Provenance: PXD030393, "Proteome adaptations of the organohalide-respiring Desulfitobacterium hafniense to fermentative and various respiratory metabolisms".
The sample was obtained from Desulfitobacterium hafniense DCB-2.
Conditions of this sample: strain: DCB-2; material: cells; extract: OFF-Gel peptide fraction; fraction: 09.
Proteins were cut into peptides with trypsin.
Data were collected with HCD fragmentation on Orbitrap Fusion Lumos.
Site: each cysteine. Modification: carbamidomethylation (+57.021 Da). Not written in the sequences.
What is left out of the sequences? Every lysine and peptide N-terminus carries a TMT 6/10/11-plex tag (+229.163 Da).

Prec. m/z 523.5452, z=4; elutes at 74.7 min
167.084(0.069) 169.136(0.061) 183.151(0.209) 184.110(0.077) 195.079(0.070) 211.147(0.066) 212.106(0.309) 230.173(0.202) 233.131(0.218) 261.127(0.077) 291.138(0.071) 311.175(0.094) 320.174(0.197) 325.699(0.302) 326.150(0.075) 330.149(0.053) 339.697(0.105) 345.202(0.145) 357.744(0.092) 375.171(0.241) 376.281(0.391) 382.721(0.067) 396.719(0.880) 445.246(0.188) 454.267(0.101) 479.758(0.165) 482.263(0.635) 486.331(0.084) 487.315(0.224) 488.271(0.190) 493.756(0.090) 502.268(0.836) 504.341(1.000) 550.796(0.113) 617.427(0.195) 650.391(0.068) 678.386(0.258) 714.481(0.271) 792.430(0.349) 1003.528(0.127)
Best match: DHPVNPNPYNPLQK
Conf.: 0.99
PTMs: only the fixed ones
Molecular formula: C89[13C]8H149N23[15N]2O26
Precursor mass error: +9.7 ppm
Cleavages seen: 11 of 13
Source protein: Ni/Fe-hydrogenase, b-type cytochrome subunit (Dhaf_2741, B8FWF5)
Organism: Desulfitobacterium hafniense
Observed mass: 2090.152 Da
Peaks accounted for:
167.084(0.069)[?] 169.136(0.061)[?] 183.151(0.209)[int PL-CO] 184.110(0.077)[int NP-CO] 195.079(0.070)[?] 211.147(0.066)[int PL] 212.106(0.309)[int NP] 230.173(0.202)[tag ion] 233.131(0.218)[int PY-CO] 261.127(0.077)[int PY] 291.138(0.071)[?] 311.175(0.094)[int PVN] 320.174(0.197)[?] 325.699(0.302)[?] 326.150(0.075)[int NPN] 330.149(0.053)[?] 339.697(0.105)[b4++] 345.202(0.145)[b1+] 357.744(0.092)[y4++] 375.171(0.241)[int NPY] 376.281(0.391)[y1+] 382.721(0.067)[?] 396.719(0.880)[b5++] 445.246(0.188)[b6++] 454.267(0.101)[a2+] 479.758(0.165)[?] 482.263(0.635)[b2+] 486.331(0.084)[y2-H2O+] 487.315(0.224)[y2-NH3+] 488.271(0.190)[?] 493.756(0.090)[b7-NH3++] 502.268(0.836)[b7++] 504.341(1.000)[y2+] 550.796(0.113)[b8++] 617.427(0.195)[y3+] 650.391(0.068)[a4+] 678.386(0.258)[b4+] 714.481(0.271)[y4+] 792.430(0.349)[b5+] 1003.528(0.127)[b7+]